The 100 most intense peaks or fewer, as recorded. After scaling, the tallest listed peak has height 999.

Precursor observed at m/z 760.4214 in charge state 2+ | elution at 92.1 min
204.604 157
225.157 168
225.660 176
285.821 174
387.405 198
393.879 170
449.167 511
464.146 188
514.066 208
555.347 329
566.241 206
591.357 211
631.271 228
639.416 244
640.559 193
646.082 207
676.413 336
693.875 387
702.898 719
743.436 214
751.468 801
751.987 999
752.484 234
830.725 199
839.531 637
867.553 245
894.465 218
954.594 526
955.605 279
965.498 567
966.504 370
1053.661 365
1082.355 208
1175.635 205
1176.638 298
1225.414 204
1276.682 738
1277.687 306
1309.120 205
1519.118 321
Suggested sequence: DTSYVSLKAPLTKP
P(correct): 99%
Could also be: none close
Modified residues: none
Theoretical neutral mass: 1518.8294 Da
Bonds covered: 8 of 13
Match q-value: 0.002
Species: Homo sapiens
Assigned peaks: b4-H2O = 449.17 | y5 = 555.35 | b5 = 566.24 | b13-H2O 2+ = 693.88 | b13 2+ = 702.90 | y8 = 867.55 | b8 = 894.47 | y9 = 954.59 | y9 13C = 955.61 | b9 = 965.50 | b9 13C = 966.50 | y10 = 1053.66 | b11 = 1175.64 | b11 13C = 1176.64 | b12 = 1276.68 | b12 13C = 1277.69

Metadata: Biological source: Homo sapiens. Sample conditions: material: peripheral blood mononuclear cells; clinical group: acute myeloid leukemia; extract: HLA-bound peptides (immunoprecipitation). The peptides were not produced by a protease digestion step. Ion dissociation was performed by CID.